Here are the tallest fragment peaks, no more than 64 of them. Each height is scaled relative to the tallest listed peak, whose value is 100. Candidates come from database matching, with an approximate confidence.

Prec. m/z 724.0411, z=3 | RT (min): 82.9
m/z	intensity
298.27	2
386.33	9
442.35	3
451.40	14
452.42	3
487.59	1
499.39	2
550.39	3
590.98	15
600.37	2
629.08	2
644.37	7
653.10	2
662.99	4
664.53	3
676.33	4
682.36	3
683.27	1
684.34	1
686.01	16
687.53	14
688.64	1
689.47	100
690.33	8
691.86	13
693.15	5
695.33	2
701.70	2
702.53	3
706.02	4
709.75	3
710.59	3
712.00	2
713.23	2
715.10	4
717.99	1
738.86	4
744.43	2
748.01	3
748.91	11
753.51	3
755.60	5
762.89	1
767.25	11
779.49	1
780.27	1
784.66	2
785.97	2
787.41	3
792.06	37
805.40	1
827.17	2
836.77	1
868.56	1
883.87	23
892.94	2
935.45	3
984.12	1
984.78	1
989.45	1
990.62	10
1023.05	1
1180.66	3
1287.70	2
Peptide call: (tmtpro)-EIEEGQPEAPWTLPGGR, 99%
Formula: C90[13C]7H149N23[15N]2O31
Calculated monoisotopic mass: 2169.1027 Da
Bonds covered: 5 of 16
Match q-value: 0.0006
Order not shown by the fragments: E1-E3, E4-Q6, P7-A9, W11-L13, P14-R17
Peak assignments:
883.87: b13-18^2+ or y8
590.98: y11^2+
990.62: b6
386.33: y4
644.37: b9^2+
693.15: b10^2+
676.33: b3
442.35: y8^2+
748.01: y14^2+
787.41: b4-18
1180.66: y11
1287.70: b9

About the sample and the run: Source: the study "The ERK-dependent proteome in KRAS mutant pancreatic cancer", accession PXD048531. Taxon: Homo sapiens. Recorded for this sample: material: cultured cells; health: pancreatic ductal adenocarcinoma (KRAS mutant); extract: total peptides (global proteome); multiplexed conditions: SCH772984 1 uM vs vehicle (DMSO), 1 h and 24 h; fraction: 8. Proteolysis: trypsin. Instrument and fragmentation method: Orbitrap Fusion Lumos, CID. Fragment masses are of low resolution, good to about 0.5 m/z.